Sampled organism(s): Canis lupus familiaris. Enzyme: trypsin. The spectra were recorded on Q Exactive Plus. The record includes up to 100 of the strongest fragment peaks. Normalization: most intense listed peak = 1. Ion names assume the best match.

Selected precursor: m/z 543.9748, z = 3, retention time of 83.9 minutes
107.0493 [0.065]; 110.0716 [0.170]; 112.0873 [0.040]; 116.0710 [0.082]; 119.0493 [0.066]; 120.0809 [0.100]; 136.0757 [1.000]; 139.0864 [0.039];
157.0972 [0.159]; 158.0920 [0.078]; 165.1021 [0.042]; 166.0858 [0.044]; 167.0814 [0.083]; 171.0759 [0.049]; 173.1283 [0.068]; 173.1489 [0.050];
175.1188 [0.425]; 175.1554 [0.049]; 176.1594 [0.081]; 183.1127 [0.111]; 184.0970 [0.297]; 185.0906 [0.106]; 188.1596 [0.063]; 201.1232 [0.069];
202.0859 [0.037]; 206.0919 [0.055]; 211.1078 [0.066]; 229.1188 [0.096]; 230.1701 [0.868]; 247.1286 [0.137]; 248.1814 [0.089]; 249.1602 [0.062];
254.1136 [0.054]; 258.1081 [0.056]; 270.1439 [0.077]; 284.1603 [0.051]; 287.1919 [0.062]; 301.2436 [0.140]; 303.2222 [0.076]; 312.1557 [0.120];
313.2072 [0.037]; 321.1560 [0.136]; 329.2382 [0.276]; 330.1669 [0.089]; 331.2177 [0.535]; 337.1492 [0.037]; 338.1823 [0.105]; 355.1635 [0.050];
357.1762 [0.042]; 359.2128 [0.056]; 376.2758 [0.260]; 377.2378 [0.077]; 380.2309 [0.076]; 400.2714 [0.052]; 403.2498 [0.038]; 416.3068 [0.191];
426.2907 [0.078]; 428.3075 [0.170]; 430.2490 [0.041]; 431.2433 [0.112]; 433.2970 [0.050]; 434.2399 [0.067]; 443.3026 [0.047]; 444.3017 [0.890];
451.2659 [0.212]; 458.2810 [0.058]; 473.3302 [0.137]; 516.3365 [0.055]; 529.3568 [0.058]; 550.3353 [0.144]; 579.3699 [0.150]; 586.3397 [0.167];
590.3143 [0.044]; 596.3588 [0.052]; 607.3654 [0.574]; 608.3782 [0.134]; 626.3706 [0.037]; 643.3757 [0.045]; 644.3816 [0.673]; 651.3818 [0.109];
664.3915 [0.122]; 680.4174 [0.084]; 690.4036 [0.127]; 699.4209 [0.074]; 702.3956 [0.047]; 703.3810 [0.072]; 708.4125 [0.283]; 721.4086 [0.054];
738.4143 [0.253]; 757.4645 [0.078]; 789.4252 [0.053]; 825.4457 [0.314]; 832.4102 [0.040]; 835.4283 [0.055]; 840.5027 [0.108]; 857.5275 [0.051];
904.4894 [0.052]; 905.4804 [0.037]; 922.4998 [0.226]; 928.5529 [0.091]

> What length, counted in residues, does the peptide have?
12 residues.

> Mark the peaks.
Imm-R-NH3 (112.09), Imm-Y (136.08), internal PS-CO (157.10), y1-NH3 (158.09), internal PS-H2O (167.08), internal TV-CO (173.13), y1 (175.12), internal TV-H2O (183.11), internal PS (185.09), internal TV (201.12), tag ion (230.17), a1 (303.22), y2-NH3 (321.16), b1 (331.22), y2 (338.18), a2 (416.31), b2-H2O (426.29), y3-NH3 (434.24), b2 (444.30), y3 (451.27), y4 (550.34), a3 (579.37), b3 (607.37), y5 (651.38), a4 (680.42), b4-H2O (690.40), b4 (708.41), y6 (738.41), y7 (825.45), y8-H2O (904.49), y8-NH3 (905.48), y8 (922.50)

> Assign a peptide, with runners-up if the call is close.
1. [TMT6plex]-TIYTPSSTVLYR: 0.99

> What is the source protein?
Complement C3 (C3, A0A8C0NYP3), residues 186 to 197.

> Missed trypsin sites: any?
No missed cleavages.